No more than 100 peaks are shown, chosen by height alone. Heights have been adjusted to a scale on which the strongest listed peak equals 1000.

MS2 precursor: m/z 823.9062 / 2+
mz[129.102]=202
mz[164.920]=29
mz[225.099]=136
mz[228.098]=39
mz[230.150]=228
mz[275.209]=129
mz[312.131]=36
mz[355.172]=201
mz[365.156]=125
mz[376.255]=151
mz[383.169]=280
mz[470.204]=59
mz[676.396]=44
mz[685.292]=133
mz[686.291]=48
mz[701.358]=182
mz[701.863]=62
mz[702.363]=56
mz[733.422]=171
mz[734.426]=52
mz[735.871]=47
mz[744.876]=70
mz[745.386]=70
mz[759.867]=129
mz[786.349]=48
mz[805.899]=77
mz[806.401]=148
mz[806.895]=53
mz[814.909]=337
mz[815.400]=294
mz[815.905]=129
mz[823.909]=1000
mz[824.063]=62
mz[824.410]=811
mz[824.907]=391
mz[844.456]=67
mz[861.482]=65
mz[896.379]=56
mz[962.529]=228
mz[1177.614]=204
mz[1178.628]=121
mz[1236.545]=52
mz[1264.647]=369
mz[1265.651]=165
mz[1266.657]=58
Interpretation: ASSHSSQTQGGGSVTKK (0.99)
Mods: none
Molecular formula: C65H111N23O27
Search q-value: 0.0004
Protein match: Prelamin-A/C (LMNA, P02545)
Location: 402-418
Organism: Homo sapiens
Ion assignments:
129.102	y1-H2O
225.099	internal-SH
228.098	b3-H2O
230.150	internal-TK
275.209	y2
312.131	internal-SSH
355.172	a4
365.156	b4-H2O
376.255	y3
383.169	b4
470.204	b5
676.396	y7
685.292	b7
686.291	b7 isotope
701.358	y14^2
701.863	y14^2 isotope
702.363	y14^2 2nd isotope
733.422	y8
734.426	y8 isotope
735.871	y15-H2O^2
744.876	y15^2
786.349	b8
814.909	parent-H2O^2
815.400	parent-NH3^2
815.905	parent-NH3^2 isotope
823.909	parent^2
824.410	parent^2 isotope
824.907	parent^2 2nd isotope
844.456	y9-NH3
861.482	y9
896.379	b9-H2O
962.529	y10
1177.614	y12
1264.647	y13
1265.651	y13 isotope
1266.657	y13 2nd isotope

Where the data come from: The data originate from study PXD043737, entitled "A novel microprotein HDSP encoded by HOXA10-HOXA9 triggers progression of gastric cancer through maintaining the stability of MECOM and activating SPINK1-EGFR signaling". Sample origin: Homo sapiens. Protein cleavage by trypsin. Instrument: Q Exactive HF (fragmentation by HCD).